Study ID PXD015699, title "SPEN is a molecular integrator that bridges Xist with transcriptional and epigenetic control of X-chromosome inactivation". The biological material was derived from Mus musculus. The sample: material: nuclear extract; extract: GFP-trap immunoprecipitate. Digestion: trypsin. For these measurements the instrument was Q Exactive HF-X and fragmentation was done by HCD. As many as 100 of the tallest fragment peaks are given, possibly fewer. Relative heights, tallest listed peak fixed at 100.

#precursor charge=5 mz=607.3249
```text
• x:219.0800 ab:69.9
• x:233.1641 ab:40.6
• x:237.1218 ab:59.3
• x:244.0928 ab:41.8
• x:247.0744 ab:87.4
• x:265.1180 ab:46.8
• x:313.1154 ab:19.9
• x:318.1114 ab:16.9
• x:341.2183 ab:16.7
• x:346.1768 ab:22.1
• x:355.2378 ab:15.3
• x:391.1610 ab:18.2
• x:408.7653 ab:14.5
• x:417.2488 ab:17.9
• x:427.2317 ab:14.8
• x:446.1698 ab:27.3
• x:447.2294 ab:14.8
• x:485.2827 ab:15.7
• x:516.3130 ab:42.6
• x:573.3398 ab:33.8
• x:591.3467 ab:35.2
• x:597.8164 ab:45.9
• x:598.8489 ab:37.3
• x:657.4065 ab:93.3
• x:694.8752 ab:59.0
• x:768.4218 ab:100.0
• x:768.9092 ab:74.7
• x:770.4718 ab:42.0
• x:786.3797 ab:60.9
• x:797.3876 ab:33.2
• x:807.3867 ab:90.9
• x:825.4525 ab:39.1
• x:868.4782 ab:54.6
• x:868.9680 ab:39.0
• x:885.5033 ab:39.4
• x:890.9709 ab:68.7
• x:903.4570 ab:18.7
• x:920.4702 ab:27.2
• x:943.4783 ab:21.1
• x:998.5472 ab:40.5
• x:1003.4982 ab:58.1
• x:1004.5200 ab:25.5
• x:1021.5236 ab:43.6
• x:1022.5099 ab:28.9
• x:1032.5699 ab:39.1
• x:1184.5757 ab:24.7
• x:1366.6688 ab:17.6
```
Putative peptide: ASEKLDYITYLSIFDQLFDIPKERK (90%)
Mods: none
Elemental formula: C141H218N32O42
Calculated monoisotopic mass: 3031.5906 Da
Mass error: -0.8 ppm
Explained intensity: 38%
Order not fixed by the main ion series: A1-Y7, S12-I13, D15-Q16, D19-I20, P21-K25
Ion assignments: 391.1610 FDQ internal, 573.3398 y_9^2, 657.4065 y_5, 694.8752 y_11^2, 768.4218 y_12^2, 807.3867 b_7, 868.4782 y_14^2, 885.5033 y_7, 903.4570 b_8-17, 920.4702 b_8, 1003.4982 b_9-18, 1021.5236 b_9, 1032.5699 y_8, 1184.5757 b_10, 1366.6688 b_12-18